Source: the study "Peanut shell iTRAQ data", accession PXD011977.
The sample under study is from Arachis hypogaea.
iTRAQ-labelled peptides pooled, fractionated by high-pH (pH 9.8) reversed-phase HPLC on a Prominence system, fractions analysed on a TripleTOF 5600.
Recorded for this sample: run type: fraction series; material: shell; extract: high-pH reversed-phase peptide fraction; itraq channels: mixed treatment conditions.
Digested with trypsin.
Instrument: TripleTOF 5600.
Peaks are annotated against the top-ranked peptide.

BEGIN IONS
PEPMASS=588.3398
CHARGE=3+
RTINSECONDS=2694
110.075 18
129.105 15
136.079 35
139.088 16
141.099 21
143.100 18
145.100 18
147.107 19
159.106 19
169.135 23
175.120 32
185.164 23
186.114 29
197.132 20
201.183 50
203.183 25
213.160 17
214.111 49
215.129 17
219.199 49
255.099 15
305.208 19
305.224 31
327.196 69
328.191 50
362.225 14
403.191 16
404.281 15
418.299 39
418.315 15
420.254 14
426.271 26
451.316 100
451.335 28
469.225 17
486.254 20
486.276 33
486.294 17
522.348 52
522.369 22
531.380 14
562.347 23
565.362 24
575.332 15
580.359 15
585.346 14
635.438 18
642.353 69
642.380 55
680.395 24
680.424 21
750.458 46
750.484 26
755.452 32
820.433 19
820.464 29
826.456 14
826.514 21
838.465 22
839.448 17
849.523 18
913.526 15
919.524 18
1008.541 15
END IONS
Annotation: 175.120 -> y1, 418.299 -> b1, 486.276 -> y4, 565.362 -> b2, 585.346 -> y5, 642.353 -> y6, 680.395 -> b3, 755.452 -> y7, 820.464 -> b5-H2O, 838.465 -> b5, 919.524 -> b6-H2O
Interpretation: [iTRAQ8plex]-IFN[Deamidated]ASVALGVPVDR
Est. probability: 98%
Also possible: none close
Formula: C73[13C]7H131N20[15N]O23
Calculated mass: 1761.9932 Da
Precursor error: +2.5 ppm
Explained intensity: 20%
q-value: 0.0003
Observed mass: 1761.998 Da
Order not shown by the fragments: A4-S5, V6-A7, P11-D13